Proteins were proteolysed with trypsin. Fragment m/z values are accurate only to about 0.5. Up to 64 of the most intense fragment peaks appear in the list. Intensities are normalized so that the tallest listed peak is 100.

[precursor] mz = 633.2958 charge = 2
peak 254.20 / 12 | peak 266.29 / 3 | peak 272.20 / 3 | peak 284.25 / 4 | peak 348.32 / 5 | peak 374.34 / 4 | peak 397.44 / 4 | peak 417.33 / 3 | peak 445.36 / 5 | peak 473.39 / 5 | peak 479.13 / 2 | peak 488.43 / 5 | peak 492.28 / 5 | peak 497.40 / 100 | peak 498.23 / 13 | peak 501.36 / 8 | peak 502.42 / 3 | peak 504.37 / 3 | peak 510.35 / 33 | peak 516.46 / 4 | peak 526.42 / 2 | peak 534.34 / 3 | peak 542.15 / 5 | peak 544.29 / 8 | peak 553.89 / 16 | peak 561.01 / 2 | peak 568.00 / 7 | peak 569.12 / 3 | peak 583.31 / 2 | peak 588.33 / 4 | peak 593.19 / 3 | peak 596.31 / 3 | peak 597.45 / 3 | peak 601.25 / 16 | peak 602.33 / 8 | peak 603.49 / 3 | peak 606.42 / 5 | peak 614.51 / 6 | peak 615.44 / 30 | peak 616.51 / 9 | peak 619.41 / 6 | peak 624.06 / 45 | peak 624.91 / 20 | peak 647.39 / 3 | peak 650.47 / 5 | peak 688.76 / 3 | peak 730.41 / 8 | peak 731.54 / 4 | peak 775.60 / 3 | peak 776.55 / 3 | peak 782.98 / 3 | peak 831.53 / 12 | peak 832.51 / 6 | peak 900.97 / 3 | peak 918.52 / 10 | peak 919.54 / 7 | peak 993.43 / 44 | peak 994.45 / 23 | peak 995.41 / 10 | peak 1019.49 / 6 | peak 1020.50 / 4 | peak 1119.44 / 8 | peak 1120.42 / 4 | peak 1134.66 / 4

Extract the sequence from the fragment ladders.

The precursor has m/z 633.2958 and charge 2+, which gives a neutral mass of 1264.577 Da.

Starting from water plus a proton (19.018), the y series reads from the C-terminus:
y2 284.25: +265.23 = a gap that fits H + K/Q (order open)
y4 544.29: +260.04 = a gap that fits E + M, or F + L/I, or L/I + M(+15.99), or P + Y (order open)
y5 601.25: +56.96 = G
y6 730.41: +129.16 = E
y7 831.53: +101.12 = T
y8 918.52: +86.99 = S
y9 1019.49: +100.97 = T
y10 1134.66: +115.17 = D
From the final y ion to the full peptide (MH+): 130.92 = M

Combined: MDTSTEG(260.04 Da)(265.23 Da). These steps give only the mass of each gap.

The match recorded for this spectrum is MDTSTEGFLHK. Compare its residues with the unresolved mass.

FL weighs 260.152, for the gap of 260.04.
HK weighs 265.154, for the gap of 265.23.
Total: 1264.576 Da calculated, 1264.577 Da from the precursor.

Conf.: 99%
Ions assigned:
284.25  y2
510.35  y9++
544.29  y4
583.31  y5-H2O
601.25  y5
602.33  y5 isotope
624.06  precursor-H2O++
730.41  y6
731.54  y6 isotope
831.53  y7
832.51  y7 isotope
918.52  y8
919.54  y8 isotope
1019.49  y9
1020.50  y9 isotope
1119.44  b10
1120.42  b10 isotope
1134.66  y10